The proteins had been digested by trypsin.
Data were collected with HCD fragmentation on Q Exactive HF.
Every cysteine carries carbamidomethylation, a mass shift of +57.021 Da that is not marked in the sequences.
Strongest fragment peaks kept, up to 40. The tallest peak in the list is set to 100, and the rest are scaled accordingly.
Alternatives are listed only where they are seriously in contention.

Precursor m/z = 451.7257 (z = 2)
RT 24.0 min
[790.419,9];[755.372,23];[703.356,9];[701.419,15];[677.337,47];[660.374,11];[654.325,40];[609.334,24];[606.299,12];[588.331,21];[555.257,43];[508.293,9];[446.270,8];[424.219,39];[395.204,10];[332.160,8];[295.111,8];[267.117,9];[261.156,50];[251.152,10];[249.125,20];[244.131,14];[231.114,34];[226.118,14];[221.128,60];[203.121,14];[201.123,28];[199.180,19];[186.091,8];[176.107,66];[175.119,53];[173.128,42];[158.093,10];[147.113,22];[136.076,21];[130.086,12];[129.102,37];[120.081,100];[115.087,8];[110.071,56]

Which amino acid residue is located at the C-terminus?
It is lysine (K).

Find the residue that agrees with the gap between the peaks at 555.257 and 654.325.
That is a gap of 99.068, so it matches valine (V) (residue mass 99.068).

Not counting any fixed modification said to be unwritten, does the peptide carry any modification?
No, there is none to report.

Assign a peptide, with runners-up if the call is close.
FTVMYNK (confidence 99%)

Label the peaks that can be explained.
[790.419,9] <?>;[755.372,23] <y(6)>;[703.356,9] <?>;[701.419,15] <?>;[677.337,47] <?>;[660.374,11] <?>;[654.325,40] <y(5)>;[609.334,24] <?>;[606.299,12] <?>;[588.331,21] <?>;[555.257,43] <y(4)>;[508.293,9] <?>;[446.270,8] <?>;[424.219,39] <y(3)>;[395.204,10] <?>;[332.160,8] <?>;[295.111,8] <MY internal>;[267.117,9] <MY-CO internal>;[261.156,50] <y(2)>;[251.152,10] <?>;[249.125,20] <b(2)>;[244.131,14] <y(2)-NH3>;[231.114,34] <b(2)-H2O>;[226.118,14] <?>;[221.128,60] <a(2)>;[203.121,14] <?>;[201.123,28] <TV internal>;[199.180,19] <?>;[186.091,8] <?>;[176.107,66] <?>;[175.119,53] <?>;[173.128,42] <TV-CO internal>;[158.093,10] <?>;[147.113,22] <y(1)>;[136.076,21] <imm(Y)>;[130.086,12] <y(1)-NH3>;[129.102,37] <y(1)-H2O>;[120.081,100] <imm(F)>;[115.087,8] <?>;[110.071,56] <?>